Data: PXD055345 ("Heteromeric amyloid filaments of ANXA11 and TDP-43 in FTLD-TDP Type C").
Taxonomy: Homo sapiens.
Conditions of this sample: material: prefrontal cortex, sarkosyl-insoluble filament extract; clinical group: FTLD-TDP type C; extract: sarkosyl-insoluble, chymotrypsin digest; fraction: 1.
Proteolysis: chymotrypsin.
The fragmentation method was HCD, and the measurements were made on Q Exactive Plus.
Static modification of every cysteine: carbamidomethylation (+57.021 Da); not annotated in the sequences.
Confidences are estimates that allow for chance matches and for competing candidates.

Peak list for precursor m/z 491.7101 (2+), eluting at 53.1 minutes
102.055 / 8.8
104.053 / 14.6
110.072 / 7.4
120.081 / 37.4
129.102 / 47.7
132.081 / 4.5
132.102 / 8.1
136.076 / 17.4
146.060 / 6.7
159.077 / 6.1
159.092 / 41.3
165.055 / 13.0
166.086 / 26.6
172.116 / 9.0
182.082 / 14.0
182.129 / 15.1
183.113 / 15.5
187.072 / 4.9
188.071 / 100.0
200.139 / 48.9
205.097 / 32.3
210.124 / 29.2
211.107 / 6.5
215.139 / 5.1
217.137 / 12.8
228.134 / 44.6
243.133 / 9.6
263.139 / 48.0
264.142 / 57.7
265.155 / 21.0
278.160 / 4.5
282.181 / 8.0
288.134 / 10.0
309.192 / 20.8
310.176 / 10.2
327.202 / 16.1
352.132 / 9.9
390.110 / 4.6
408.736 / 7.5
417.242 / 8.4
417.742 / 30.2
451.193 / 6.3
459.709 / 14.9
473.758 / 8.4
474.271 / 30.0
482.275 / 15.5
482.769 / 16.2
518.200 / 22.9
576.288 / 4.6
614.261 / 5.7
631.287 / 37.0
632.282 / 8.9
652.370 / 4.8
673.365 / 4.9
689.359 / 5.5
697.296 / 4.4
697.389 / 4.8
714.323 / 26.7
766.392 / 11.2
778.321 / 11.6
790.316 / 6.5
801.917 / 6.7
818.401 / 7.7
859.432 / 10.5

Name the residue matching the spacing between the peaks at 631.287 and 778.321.
The gap is 147.034, which matches methionine (M) with oxidation, residue mass 147.035.

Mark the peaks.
[(205.097, "y1"), (352.132, "y2"), (518.200, "b4"), (631.287, "b5"), (778.321, "b6"), (288.134, "y2-CH4SO"), (790.316, "y6-CH4SO"), (614.261, "b5-NH3"), (714.323, "b6-CH4SO"), (459.709, "prec-CH4SO^2"), (104.053, "immonium M"), (159.092, "immonium W")]

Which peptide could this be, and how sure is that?
1) KNCDLM(ox)W | fairly confident, 95%

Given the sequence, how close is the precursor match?
We calculate m/z 491.7097, so the error is +0.8 ppm.

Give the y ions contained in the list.
y1 and y2.